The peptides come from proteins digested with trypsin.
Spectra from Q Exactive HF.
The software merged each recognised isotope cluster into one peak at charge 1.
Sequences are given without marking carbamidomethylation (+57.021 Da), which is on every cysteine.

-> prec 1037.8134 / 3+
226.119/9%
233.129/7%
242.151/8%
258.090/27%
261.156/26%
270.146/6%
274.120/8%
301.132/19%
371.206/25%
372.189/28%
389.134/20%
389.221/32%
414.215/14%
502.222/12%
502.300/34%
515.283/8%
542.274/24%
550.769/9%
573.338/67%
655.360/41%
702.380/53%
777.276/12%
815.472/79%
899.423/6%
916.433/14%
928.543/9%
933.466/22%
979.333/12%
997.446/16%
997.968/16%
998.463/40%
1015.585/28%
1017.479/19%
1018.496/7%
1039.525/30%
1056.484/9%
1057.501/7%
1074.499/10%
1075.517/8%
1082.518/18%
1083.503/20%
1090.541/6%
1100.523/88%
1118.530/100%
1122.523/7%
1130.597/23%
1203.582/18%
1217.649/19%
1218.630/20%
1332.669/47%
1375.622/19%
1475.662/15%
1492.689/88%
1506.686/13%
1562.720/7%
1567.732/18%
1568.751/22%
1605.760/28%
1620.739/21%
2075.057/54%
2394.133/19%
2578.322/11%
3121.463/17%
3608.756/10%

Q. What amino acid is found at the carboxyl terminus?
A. K (lysine).

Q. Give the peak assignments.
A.
242.151,int(IQ)
258.090,int(PC)
261.156,y2
301.132,b2
371.206,y3-18
372.189,y3-17
389.134,int(PCM)
389.221,y3
414.215,b3
502.300,y4
542.274,b4
550.769,b9-18(2+)
573.338,y5
655.360,b5
702.380,y6
777.276,int(PCMLCD)
815.472,y7
899.423,b7-17
916.433,b7
928.543,y8
997.446,y17(2+)
1015.585,y9
1017.479,b8
1090.541,a9
1100.523,b9-18
1118.530,b9
1130.597,y10
1217.649,y11
1332.669,y12
1375.622,b11
1475.662,y13-17
1492.689,y13
1605.760,y14

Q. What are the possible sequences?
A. YHIQICTTTPCMLCDSDSILEAIQNK (99%)

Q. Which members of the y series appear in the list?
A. y2, y3, y4, y5, y6, y7, y8, y9, y10, y11, y12, y13, y14 and y17.

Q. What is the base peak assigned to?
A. m/z 1118.530 is due to b9, that is, the first 9 residues (YHIQICTTT), charge 1+.

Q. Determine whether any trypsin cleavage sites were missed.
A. None.

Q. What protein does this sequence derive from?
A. NADH dehydrogenase [ubiquinone] flavoprotein 2, mitochondrial (ndufv2, Q6PBX8), residues 125 to 150.